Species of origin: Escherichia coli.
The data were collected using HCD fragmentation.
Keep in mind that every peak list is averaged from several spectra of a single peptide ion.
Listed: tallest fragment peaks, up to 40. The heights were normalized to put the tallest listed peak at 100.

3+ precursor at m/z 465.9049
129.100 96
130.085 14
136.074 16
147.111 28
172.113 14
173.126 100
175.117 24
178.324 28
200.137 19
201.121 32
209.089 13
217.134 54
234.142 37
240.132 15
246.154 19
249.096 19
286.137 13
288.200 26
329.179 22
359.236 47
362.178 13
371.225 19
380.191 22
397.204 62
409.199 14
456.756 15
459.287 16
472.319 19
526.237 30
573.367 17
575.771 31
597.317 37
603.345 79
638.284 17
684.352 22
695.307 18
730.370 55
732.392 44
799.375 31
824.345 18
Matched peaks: 147.111 is y1; 234.142 is y2; 397.204 is y3; 684.352 is y6; 371.225 is b3; 597.317 is b5; 799.375 is b7; 129.100 is y1-H2O; 130.085 is y1-NH3; 136.074 is Y immonium
Match: LKEPEN[+0.9840]SSIYSK
Est. probability: 0.99
PTMs: deamidation on N6; Molecular formula: C61H98N14O23; Calculated monoisotopic mass: 1394.6929 Da; Bond coverage: 7 of 11; Source protein: Serine/threonine kinase YeaG (yeaG, P0ACY3); Residues the ladder does not order: L1-E3, P4-E5, S8-I9